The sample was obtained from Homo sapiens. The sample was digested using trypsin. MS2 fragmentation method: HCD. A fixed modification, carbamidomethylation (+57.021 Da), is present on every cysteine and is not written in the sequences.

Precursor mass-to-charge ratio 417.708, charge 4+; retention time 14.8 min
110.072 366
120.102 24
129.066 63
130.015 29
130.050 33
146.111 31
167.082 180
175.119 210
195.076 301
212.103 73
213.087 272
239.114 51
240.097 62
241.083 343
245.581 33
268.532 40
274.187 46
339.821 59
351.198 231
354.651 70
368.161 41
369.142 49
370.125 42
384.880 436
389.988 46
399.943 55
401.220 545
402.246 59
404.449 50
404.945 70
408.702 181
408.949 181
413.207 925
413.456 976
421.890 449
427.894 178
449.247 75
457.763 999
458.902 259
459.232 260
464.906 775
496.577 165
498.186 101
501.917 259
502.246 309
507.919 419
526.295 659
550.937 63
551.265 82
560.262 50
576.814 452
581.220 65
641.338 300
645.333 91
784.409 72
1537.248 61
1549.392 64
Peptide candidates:
#1 QEEETHIRNEQVR, 0.99
Formula: C67H110N24O26
Calculated mass: 1666.8023 Da
Matched intensity: 59%
Source protein: Platelet-activating factor acetylhydrolase (PLA2G7, Q13093)
Location: 211-223
Taxon: Homo sapiens
Neutral mass: 1666.803 Da
Order taken from the database: Q1-E3, N9-E10
Matched peaks:
- y7++, 457.763
- precursor-NH3++++, 413.456
- precursor-H2O++++, 413.207
- y8++, 526.295
- y6++, 401.220
- y9++, 576.814
- y9+++, 384.880
- imm. H, 110.072
- b2-NH3, 241.083
- y10++, 641.338
- y8+++, 351.198
- y1, 175.119
- y10+++, 427.894
- b4-H2O, 498.186
- y5, 645.333
- y7-NH3++, 449.247
- y6-NH3, 784.409
- b2-H2O, 240.097
- y3, 402.246
- internal TH, 239.114
- b9-H2O++, 560.262
- b3-H2O, 369.142
- y2, 274.187
- b3-NH3, 370.125